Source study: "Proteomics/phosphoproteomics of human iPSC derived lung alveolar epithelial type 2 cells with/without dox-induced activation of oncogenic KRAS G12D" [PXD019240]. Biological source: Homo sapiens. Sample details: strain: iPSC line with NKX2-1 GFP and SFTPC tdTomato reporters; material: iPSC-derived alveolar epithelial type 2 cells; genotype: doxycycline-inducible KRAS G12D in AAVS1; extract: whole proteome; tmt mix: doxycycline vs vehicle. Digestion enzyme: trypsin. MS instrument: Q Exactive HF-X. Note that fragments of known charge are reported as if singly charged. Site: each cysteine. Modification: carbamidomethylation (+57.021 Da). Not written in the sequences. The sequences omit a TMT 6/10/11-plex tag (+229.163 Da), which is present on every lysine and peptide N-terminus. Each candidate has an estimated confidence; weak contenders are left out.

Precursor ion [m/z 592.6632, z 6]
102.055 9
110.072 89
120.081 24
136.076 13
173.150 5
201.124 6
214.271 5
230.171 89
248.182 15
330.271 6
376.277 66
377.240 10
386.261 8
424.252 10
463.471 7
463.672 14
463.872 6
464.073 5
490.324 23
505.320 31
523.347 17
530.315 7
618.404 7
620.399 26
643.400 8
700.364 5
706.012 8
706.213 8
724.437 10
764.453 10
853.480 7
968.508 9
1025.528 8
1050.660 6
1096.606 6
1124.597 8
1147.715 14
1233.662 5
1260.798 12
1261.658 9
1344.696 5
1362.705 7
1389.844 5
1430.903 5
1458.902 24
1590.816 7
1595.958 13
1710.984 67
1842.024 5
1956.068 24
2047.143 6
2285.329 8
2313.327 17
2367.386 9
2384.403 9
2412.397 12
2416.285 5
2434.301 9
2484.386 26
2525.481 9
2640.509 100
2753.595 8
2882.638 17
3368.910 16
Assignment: FIPHEN[Deamidated]GVHTIDVKFNGSHVVGSPFK
Posterior probability: 0.99
Could also be: -
Share of listed intensity explained: 43%
Cleavages seen: 15 of 25
From protein: Filamin-B (FLNB, O75369)
Residues: 2347-2372
Neutral mass: 3549.936 Da
Ion assignments: 376.277 -> y1, 523.347 -> y2, 620.399 -> y3, 764.453 -> y5, 377.240 -> b1, 490.324 -> b2, 724.437 -> b4, 853.480 -> b5, 968.508 -> b6, 1025.528 -> b7, 1124.597 -> b8, 1261.658 -> b9, 1362.705 -> b10, 1590.816 -> b12, 2047.143 -> b14, 2434.301 -> b18-H2O, 1096.606 -> a8, 1233.662 -> a9, 102.055 -> Imm-E, 110.072 -> Imm-H, 120.081 -> Imm-F, 230.171 -> cleaved tag